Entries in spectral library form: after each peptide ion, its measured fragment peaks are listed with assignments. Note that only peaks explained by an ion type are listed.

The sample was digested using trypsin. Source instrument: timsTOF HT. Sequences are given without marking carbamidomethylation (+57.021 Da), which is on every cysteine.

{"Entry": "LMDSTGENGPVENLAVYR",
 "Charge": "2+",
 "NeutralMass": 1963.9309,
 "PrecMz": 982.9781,
 "mz": [338.18, 437.25, 508.29, 605.26, 616.31, 621.37, 735.42, 803.39, 848.35, 864.45, 1060.58, 1101.48, 1117.60, 1231.63, 1605.81, 1720.82, 1964.94],
 "abundance": [40, 25, 20, 15, 12, 11, 13, 11, 29, 23, 23, 12, 22, 12, 15, 25, 999],
 "ion": ["y2", "y3", "y4", "b6", "y11^2", "y5", "y6", "y15^2", "b8", "y7", "y9", "b11", "y10", "y11", "y15", "y16", "precursor"]}
ID confidence: very high, 99%